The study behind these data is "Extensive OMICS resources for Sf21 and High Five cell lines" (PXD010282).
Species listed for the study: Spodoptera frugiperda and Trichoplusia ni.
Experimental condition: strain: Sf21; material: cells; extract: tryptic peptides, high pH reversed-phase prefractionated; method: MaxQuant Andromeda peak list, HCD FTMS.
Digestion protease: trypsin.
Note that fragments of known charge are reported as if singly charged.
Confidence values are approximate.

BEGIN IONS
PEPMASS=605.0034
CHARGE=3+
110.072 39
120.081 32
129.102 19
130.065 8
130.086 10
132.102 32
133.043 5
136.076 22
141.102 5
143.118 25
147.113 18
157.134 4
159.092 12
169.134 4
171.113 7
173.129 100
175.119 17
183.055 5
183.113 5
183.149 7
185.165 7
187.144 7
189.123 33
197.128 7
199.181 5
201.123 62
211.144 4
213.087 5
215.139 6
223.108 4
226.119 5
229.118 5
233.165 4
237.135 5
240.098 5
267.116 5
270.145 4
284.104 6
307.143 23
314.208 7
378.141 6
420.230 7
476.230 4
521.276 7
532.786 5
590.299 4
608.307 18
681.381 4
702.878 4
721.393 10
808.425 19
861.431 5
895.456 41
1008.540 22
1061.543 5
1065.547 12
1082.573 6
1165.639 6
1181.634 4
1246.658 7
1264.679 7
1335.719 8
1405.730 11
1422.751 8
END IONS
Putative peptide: QEHVLQPLHVTASALGL
Confidence: fairly confident, 90%
Could also be: -
Elemental formula: C81H133N23O24
Mass error: -0.6 ppm
Share of listed intensity explained: 22%
Bond coverage: 4 of 16
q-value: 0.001
Peptide ends: one end was not made by the enzyme
Order taken from the database: Q1-H9, T11-L15
Fragment annotation: {"132.102": "y1", "189.123": "y2", "1082.573": "b9", "1181.634": "b10", "171.113": "y2-H2O", "240.098": "b2-H2O", "378.141": "b3-NH3", "476.230": "b4-H2O", "590.299": "b5-NH3", "1065.547": "b9-NH3", "532.786": "b9-H2O++", "1264.679": "b11-H2O", "1335.719": "b12-H2O", "1422.751": "b13-H2O", "110.072": "immonium H"}